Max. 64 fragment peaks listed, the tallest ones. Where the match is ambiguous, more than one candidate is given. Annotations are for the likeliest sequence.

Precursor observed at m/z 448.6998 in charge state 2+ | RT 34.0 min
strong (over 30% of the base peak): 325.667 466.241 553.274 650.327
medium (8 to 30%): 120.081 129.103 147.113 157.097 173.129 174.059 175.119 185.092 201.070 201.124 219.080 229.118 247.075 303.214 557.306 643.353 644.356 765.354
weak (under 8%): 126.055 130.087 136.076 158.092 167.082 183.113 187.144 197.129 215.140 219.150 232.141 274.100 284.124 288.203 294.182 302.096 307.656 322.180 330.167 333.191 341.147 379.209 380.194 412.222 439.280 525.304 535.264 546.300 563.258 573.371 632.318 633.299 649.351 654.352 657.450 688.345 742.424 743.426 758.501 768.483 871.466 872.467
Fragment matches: {"y1 +R": 175.119, "y2 +G": 232.141, "y3 +F": 379.209, "y4 +S": 466.241, "y5 +S": 553.274, "y6 +P": 650.327, "y6++": 325.667, "y7 +D": 765.354, "b2 +MD": 247.075, "y1-NH3": 158.092, "y5-H2O": 535.264, "y6-H2O": 632.318, "y6-NH3": 633.299, "a2": 219.080, "internal PS-H2O": 167.082, "internal PS": 185.092, "immonium F": 120.081}
Best match: MDPSSFGR (firm)
Modified residues: none
Molecular formula: C37H57N11O13S
Monoisotopic mass: 895.3858 Da
Precursor mass error: -0.8 ppm
Explained intensity: 53%
Bond coverage: 7 of 7
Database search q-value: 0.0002
Probably mixed in: GVITVEVPAGDKR (3+), giving b2 157.097, y2 303.214, y5 546.300, y6 643.353, y7 742.424, y8 871.466

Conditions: The sample was sourced from Moorella thermoacetica ATCC 39073. The sample: strain: ATCC 39073. Proteins were subjected to digestion with trypsin. Instrument: Orbitrap Fusion Lumos; fragmentation: HCD.